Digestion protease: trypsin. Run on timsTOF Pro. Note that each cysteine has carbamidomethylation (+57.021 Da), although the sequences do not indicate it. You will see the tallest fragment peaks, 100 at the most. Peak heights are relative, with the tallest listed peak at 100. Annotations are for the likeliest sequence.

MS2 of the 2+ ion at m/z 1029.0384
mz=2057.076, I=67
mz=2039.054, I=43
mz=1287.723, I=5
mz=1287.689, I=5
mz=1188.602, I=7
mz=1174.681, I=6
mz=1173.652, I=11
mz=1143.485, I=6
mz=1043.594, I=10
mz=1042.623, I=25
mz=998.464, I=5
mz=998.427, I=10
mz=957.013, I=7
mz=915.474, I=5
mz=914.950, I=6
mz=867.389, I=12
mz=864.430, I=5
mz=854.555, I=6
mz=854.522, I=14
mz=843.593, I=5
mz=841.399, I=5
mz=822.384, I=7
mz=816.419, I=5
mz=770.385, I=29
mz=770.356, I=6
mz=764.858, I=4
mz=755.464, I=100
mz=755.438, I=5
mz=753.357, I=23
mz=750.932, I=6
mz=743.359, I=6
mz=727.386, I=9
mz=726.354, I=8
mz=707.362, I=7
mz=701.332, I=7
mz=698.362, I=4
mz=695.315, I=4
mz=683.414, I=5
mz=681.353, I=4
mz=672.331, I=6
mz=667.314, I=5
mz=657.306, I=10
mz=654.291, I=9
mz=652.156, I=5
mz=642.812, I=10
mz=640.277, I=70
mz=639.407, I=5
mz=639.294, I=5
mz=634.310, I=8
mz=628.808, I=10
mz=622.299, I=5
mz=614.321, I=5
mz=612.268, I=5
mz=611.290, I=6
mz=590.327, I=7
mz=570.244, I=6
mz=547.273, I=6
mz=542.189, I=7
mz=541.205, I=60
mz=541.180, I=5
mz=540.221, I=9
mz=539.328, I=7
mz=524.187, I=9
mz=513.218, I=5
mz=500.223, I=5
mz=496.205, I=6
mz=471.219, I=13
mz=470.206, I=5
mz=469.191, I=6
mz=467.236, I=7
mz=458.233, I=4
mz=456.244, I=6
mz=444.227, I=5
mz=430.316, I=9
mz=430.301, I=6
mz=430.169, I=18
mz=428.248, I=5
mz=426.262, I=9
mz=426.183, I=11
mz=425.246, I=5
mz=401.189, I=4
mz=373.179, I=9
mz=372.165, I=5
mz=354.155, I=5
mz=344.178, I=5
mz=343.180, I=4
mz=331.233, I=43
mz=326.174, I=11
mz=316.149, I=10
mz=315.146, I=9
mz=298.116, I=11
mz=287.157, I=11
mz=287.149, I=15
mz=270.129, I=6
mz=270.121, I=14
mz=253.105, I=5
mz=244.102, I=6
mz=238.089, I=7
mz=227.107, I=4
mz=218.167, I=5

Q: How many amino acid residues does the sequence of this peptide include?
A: 19 amino acid residues.

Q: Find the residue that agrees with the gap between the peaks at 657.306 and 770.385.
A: Gap: 113.079 | Match: leucine or isoleucine (L/I) | Residue mass: 113.084

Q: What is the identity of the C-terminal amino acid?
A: Lysine, symbol K.

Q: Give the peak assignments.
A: a2 = 287.149; b2-NH3 = 298.116; b2 = 315.146; y3 = 331.233; a3 = 344.178; b3-H2O = 354.155; b3 = 372.165; b4-NH3 = 426.183; internal-WGAD = 430.169; y4 = 430.301; b5-H2O = 540.221; b5-NH3 = 541.205; b6-H2O = 639.294; b6-NH3 = 640.277; b6 = 657.306; b7-NH3 = 753.357; y7 = 755.464; b7 = 770.385; y8 = 854.522; b8-NH3 = 867.389; b9-NH3 = 998.427; y10 = 1042.623; y11 = 1173.652; y12 = 1287.689; parent = 2057.076

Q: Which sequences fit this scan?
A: QWGADVINMTSVPEVVLAK
Est. probability: 99%

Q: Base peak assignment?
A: m/z 755.464 = y7; the last 7 residues (PEVVLAK), charge 1+.

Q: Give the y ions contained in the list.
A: y3, y4, y7, y8, y10, y11 and y12.